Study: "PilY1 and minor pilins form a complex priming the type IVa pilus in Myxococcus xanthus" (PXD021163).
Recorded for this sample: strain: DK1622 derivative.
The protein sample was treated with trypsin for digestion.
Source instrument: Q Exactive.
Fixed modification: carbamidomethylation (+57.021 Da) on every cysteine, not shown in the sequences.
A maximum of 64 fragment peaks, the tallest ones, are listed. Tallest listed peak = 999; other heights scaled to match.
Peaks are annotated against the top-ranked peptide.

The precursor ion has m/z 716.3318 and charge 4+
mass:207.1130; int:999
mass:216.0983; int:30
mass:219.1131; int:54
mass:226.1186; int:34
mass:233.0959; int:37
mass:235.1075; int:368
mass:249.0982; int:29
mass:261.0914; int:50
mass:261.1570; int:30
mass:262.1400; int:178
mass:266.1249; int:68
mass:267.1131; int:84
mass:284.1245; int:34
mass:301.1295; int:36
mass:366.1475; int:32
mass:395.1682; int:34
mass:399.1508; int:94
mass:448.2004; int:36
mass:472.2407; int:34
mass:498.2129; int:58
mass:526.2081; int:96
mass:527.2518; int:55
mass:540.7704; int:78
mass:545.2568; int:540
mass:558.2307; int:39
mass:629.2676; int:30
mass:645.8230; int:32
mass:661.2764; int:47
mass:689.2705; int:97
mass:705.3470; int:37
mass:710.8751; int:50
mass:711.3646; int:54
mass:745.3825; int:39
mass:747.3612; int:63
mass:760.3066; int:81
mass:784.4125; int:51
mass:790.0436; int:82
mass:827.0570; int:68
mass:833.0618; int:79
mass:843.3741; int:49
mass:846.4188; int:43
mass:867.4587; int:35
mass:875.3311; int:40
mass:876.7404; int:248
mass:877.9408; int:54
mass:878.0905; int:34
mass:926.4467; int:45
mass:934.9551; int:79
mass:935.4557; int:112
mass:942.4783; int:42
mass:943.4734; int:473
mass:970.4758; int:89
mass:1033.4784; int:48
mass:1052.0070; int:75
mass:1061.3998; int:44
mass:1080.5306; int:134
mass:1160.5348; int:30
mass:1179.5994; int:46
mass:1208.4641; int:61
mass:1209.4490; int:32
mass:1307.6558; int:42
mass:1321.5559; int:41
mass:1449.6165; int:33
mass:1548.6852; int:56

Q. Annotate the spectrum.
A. [(207.11, "a2+"), (233.10, "ME-CO internal"), (235.11, "b2+"), (261.09, "ME internal"), (262.14, "y2+"), (266.12, "GAH internal"), (284.12, "PGE internal"), (301.13, "HY internal"), (366.15, "b3+"), (395.17, "EGAH internal"), (399.15, "PGED internal"), (448.20, "y4+"), (472.24, "y9++"), (527.25, "y5-H2O+"), (540.77, "y10++"), (545.26, "y5+"), (645.82, "y12-NH3++"), (710.88, "y13++"), (747.36, "y20+++"), (760.31, "b7+"), (784.41, "y14++"), (790.04, "y22+++"), (833.06, "y23+++"), (846.42, "y8+"), (876.74, "y24+++"), (926.45, "y9-NH3+"), (934.96, "y17++"), (935.46, "y17++ isotope"), (943.47, "y9+"), (970.48, "y18++"), (1052.01, "y19++"), (1080.53, "y10+"), (1179.60, "y11+"), (1307.66, "y12+")]

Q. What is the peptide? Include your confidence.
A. {"AYMEGAHYAN[Deamidated]GEFIQVHPTSIPGEDK": 0.85, "something unlisted": 0.15}

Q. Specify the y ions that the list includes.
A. y2, y4, y5, y8, y9, y10, y11, y12, y13, y14, y17, y18, y19, y20, y22, y23 and y24.

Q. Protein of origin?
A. succinate dehydrogenase (sdhA, Q1D6J1), residues 222 to 247.